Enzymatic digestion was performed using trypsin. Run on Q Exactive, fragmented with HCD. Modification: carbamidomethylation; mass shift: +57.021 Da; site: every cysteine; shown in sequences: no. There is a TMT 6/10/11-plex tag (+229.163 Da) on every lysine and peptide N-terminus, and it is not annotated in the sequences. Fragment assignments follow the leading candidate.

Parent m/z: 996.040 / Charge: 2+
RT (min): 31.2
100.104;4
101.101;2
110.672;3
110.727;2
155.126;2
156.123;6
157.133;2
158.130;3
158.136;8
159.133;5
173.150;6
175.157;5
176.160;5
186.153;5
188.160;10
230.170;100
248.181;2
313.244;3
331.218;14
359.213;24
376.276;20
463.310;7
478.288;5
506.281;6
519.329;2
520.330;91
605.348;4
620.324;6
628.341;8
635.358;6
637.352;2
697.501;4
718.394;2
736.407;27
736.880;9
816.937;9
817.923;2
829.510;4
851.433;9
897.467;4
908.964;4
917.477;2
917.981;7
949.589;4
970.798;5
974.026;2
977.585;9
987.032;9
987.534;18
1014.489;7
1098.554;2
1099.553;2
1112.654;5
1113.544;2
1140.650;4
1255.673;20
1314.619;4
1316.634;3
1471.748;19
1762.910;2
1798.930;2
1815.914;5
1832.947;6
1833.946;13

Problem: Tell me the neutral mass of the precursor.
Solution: The neutral mass is 1990.065 Da, from (m/z − 1.00728) × 2.

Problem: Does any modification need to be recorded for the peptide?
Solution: No, none to report.

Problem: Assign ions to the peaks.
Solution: {"376.28": "y1 +K", "463.31": "y2 +S", "520.33": "y3 +G", "635.36": "y4 +D", "736.41": "y5 +T", "851.43": "y6 +D", "1014.49": "y7 +Y", "816.94": "y10^2 +FNK", "359.21": "b1 +E", "506.28": "b2 +F", "620.32": "b3 +N", "977.59": "b4 +K", "1140.65": "b5 +Y", "1255.67": "b6 +D", "628.34": "b6^2", "1471.75": "b8 +TD", "718.39": "y5-H2O", "331.22": "a1", "478.29": "a2", "949.59": "a4", "1112.65": "a5", "987.03": "precursor-H2O^2", "987.53": "precursor-NH3^2", "230.17": "whole tag"}

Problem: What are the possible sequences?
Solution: EFNKYDTDGSK
Estimated probability: 99%
Runners-up: -

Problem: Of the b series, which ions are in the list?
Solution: b1, b2, b3, b4, b5, b6 and b8.

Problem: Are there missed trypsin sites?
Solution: Yes, 1; the enzyme did not cut after K4.

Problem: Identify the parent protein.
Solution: Actin-related protein 3 (Actr3, Q99JY9), residues 241 to 251.